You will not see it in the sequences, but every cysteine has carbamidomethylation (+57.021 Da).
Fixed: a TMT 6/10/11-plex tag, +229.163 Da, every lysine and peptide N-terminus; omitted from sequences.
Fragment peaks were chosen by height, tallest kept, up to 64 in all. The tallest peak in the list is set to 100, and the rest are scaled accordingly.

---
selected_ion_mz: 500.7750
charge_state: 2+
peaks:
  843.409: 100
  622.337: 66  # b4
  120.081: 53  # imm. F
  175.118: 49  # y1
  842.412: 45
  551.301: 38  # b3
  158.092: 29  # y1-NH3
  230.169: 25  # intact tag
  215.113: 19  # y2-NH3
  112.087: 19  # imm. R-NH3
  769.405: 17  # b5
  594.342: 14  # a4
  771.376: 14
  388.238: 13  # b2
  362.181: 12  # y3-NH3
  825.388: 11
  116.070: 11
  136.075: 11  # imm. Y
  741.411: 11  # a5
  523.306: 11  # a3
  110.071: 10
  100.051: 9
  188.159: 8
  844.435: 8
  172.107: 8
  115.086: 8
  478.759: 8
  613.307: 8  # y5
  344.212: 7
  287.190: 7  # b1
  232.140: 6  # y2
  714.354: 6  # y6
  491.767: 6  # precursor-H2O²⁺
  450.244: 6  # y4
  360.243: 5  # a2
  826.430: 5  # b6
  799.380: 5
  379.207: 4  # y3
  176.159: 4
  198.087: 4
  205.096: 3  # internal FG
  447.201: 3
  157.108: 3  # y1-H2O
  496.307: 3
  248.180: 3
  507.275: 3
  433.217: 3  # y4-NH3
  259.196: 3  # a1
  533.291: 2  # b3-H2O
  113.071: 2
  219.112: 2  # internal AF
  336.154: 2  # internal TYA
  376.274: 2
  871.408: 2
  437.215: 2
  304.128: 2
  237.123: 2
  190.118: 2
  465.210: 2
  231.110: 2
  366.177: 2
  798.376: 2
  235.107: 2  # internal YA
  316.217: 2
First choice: GTYAFGR
Probability: 0.99
Mods: only the fixed ones | Calculated mass: 999.5341 Da | Error: +1.4 ppm | Matched intensity: 61% | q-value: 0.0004

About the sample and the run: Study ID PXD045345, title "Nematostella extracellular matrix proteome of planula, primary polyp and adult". Biological source: Nematostella vectensis. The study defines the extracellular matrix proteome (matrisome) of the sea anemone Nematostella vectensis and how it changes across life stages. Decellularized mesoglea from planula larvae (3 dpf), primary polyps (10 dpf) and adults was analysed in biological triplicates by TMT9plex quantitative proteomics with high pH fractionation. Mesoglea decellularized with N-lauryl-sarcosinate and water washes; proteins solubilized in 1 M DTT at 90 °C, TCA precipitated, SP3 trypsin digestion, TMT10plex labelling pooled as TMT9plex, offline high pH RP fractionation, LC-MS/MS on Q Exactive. Recorded for this sample: material: decellularized mesoglea (extracellular matrix). Proteolysis: trypsin. Instrument | Q Exactive.